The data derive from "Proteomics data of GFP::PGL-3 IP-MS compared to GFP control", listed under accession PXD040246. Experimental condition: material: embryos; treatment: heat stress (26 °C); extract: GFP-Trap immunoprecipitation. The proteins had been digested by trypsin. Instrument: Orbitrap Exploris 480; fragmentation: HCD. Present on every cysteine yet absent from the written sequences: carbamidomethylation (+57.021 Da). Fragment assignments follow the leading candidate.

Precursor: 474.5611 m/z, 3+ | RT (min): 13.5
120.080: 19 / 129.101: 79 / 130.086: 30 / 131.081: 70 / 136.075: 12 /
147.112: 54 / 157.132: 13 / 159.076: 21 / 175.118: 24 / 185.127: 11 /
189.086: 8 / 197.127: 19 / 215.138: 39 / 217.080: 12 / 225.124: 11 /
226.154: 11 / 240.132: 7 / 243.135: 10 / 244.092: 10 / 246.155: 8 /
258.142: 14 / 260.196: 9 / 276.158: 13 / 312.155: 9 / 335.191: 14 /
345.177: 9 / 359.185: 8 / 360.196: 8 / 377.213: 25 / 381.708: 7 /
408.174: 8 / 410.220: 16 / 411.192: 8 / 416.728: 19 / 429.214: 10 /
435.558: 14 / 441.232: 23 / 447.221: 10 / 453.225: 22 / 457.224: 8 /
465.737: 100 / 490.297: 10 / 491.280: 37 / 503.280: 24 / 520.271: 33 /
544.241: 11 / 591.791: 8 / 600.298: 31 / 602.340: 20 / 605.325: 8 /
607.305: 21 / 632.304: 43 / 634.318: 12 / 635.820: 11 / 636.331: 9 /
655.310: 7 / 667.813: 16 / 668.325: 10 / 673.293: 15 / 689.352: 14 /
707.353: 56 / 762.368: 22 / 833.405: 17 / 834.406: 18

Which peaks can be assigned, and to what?
129.101: y1-H2O
130.086: y1-NH3
131.081: a2
147.112: y1
159.076: b2
243.135: y4-H2O++
260.196: y2
429.214: b4
453.225: precursor-CH4SO+++
503.280: y4
544.241: b5
600.298: y10-CH4SO++
602.340: y5
632.304: y10++
635.820: y11-CH4SO++
667.813: y11++
673.293: b6

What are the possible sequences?
- SANRDEM[Oxidation]VDQLK: secure

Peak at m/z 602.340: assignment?
m/z 602.340 is assigned as y5, that is, the last 5 residues (VDQLK), charge 1+.

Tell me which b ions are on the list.
b2, b4, b5 and b6.

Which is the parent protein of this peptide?
HID-1 (hid-1, G5EG65), residues 550 to 561.